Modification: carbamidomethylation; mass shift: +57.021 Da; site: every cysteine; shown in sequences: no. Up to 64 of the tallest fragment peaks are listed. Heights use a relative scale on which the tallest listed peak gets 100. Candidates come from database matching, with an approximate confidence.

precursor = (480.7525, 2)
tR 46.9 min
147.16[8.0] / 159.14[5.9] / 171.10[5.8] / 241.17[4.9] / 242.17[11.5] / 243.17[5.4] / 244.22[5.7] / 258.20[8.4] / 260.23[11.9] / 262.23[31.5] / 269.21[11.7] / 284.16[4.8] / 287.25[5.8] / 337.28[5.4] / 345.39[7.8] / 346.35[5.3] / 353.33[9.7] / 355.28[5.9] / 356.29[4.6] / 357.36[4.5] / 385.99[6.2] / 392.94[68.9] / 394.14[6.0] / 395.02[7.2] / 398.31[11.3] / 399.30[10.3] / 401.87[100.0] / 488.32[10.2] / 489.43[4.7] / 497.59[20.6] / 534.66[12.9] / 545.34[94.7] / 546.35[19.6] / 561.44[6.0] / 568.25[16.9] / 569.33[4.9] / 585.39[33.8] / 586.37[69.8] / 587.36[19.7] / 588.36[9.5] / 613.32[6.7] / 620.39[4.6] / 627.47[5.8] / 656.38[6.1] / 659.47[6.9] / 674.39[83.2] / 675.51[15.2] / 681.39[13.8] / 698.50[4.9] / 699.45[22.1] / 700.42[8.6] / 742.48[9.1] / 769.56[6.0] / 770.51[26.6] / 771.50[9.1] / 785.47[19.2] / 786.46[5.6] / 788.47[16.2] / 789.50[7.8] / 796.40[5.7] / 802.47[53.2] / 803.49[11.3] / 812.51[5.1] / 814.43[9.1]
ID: GTQEGLLDK
Probability: 99%
Molecular formula: C40H69N11O16
Monoisotopic mass: 959.4924 Da
Error: -2.0 ppm
Bonds covered: 7 of 8
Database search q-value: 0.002
Residues the ladder does not order: G1-T2
Peak annotations: y7++ (401.87), y5 (545.34), y6 (674.39), b6 (586.37), y7-H2O++ (392.94), y7 (802.47), y2 (262.23), b7 (699.45), b6 13C (587.36), y5 13C (546.35), y7-NH3 (785.47), b6-H2O (568.25), y6 13C (675.51), b7-H2O (681.39), b3-H2O (269.21), y7 13C (803.49), b4-H2O (398.31), y4 (488.32), b8 (814.43), b7 13C (700.42), y1 (147.16), y6-H2O (656.38), b2 (159.14), b3 (287.25), b8-H2O (796.40), y2-H2O (244.22)

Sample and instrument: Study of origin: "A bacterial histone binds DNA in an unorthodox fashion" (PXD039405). Conditions of this sample: organism: Bdellovibrio bacteriovorus; material: cells; extract: sucrose gradient top fraction (soluble cytosolic proteins); method: LTQ Orbitrap Velos, CID, 120 min stepped gradient. Cleavage enzyme: trypsin. Peptide fragmentation: CID. The fragment scans are low resolution (about ±0.5 m/z).